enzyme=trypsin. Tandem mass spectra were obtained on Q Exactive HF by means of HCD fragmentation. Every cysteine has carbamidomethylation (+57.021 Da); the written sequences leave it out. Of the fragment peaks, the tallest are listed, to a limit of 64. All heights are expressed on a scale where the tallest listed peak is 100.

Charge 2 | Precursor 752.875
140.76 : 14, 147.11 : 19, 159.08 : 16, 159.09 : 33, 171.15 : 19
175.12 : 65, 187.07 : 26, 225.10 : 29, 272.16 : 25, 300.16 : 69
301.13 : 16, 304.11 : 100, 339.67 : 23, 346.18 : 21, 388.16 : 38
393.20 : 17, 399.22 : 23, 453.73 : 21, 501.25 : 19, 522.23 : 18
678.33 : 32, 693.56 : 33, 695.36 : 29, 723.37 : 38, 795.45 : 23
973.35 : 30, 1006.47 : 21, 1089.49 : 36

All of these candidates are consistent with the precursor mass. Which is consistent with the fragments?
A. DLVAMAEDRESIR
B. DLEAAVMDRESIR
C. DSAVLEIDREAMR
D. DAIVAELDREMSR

Select D (DAIVAELDREMSR). Series b and y, matched ions: 4 for A, 4 for B, 2 for C and 9 for D.

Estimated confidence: 99%
Peak annotations: 159.08 is a_2 | 175.12 is y_1 | 187.07 is b_2 | 272.16 is a_3 | 300.16 is b_3 | 393.20 is y_3 | 399.22 is b_4 | 453.73 is y_7²⁺ | 522.23 is y_4 | 678.33 is y_5 | 695.36 is y_12²⁺ | 1089.49 is y_9-NH3